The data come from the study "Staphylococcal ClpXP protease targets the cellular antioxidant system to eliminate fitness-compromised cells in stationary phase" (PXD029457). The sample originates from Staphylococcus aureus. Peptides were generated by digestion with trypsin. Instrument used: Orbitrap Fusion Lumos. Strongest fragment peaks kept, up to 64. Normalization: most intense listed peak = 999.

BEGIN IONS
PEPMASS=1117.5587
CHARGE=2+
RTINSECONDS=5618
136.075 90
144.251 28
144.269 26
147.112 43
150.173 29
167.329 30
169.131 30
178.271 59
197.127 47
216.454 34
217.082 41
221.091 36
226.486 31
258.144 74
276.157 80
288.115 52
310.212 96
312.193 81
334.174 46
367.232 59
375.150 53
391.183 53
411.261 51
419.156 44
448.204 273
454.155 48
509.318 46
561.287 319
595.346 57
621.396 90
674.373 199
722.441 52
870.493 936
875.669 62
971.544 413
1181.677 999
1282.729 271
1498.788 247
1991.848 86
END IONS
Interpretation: LGYDTGESETPITPVIIGDEK
Estimated confidence: confident, 99%
Modified residues: none
Elemental formula: C98H156N22O37
Precursor error: +1.2 ppm
Matched intensity: 87%
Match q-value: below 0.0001
Source protein: Putative pyridoxal phosphate-dependent acyltransferase (SAV0550, P60121)
Taxon: Staphylococcus aureus
Precursor neutral mass: 2233.103 Da
Annotation: {"136.075": "Y immonium", "147.112": "y1", "197.127": "internal-PV", "217.082": "internal-DT", "221.091": "internal-GY", "258.144": "y2-H2O", "276.157": "y2", "310.212": "internal-PVI", "312.193": "internal-TPI", "334.174": "b3", "375.150": "internal-TGES", "391.183": "y3", "411.261": "internal-ITPV", "448.204": "y4", "561.287": "y5", "595.346": "internal-PVIIGD", "621.396": "internal-PITPVI", "674.373": "y6", "870.493": "y8", "971.544": "y9", "1181.677": "y11", "1282.729": "y12", "1498.788": "y14"}